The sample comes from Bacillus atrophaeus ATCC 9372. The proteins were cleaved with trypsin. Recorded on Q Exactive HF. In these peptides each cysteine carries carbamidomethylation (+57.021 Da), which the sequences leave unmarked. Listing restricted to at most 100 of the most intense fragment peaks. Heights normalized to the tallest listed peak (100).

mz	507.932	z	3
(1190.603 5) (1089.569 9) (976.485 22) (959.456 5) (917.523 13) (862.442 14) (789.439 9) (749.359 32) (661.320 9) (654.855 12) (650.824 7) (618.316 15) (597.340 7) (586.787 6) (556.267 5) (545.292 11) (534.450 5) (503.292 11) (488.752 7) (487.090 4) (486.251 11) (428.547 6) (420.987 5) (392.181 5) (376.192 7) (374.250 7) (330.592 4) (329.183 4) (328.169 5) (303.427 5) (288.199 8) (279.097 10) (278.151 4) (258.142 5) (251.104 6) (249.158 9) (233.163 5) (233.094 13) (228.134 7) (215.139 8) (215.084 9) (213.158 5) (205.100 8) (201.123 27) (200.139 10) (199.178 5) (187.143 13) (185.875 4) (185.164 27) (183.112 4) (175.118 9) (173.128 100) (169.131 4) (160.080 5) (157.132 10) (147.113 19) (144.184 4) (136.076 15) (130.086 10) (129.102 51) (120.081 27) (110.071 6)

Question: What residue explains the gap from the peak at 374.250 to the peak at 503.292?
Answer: A difference of 129.042 is observed; it matches glutamate (E), residue mass 129.043.

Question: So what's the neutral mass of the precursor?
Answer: The expression (m/z − 1.00728) × 3 evaluates to 1520.774 Da.

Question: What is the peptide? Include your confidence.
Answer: SLMTLNIMDEARK [99%]

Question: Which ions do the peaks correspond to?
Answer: y1 (147.11), y3 (374.25), y4 (503.29), y5 (618.32), y6 (749.36), y7 (862.44), y8 (976.49), y8²⁺ (488.75), y9 (1089.57), y9²⁺ (545.29), b2 (201.12), y1-H2O (129.10), y1-NH3 (130.09), y8-NH3 (959.46), b2-H2O (183.11), a2 (173.13), int TL-CO (187.14), int LN-CO (200.14), int MT-CO (205.10), int MT-H2O (215.08), int TL (215.14), int LN (228.13), int MT (233.09), int TLN (329.18)

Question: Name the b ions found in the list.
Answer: b2.

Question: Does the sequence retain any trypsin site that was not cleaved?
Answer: Number missed: 1, directly after R12.

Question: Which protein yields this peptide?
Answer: Enzyme involved in biofilm formation (BATR1942_13405, A0ABM5M0D0), residues 305 to 317.